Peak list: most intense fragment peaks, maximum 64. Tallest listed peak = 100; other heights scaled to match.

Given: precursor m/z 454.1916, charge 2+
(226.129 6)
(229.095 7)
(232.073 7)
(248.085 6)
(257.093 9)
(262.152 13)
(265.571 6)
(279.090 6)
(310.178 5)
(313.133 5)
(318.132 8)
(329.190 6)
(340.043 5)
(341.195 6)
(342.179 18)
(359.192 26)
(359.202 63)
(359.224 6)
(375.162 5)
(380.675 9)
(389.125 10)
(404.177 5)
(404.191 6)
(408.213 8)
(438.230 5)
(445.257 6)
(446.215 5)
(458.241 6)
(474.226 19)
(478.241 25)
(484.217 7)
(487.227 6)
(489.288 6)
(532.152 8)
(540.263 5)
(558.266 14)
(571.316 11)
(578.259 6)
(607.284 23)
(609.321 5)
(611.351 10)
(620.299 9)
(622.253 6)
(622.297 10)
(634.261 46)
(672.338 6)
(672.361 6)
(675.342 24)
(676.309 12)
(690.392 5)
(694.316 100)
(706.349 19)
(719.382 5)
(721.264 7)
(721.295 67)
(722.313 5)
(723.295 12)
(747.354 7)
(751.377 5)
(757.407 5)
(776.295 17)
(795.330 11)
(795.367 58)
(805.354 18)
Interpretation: WSC[Carbamidomethyl]DPSR
P(correct): 0.99
Runners-up: none
Modified residues: carbamidomethylation on C3; Chemical formula: C37H54N12O13S; Calculated mass: 906.3654 Da; Share of listed intensity explained: 27%; Backbone bonds with an ion: 5 of 6; From protein: DNA topoisomerase 4 subunit B (parE, O54479); Position in protein: 255-261; Observed mass: 906.369 Da; Order taken from the database: S6-R7
Marked peaks: 262.152 y2 | 359.202 y3 | 474.226 y4 | 634.261 y5 | 721.295 y6 | 341.195 y3-18 | 342.179 y3-17

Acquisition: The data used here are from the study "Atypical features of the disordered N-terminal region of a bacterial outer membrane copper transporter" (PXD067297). The biological source of the sample is Caulobacter vibrioides NA1000. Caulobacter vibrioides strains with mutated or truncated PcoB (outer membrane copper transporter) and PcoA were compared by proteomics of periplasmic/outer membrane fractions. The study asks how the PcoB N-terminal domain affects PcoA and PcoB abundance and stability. The sample: strain: NA1000; medium: PYE. Digestion: trypsin. Instrument of acquisition: timsTOF Pro.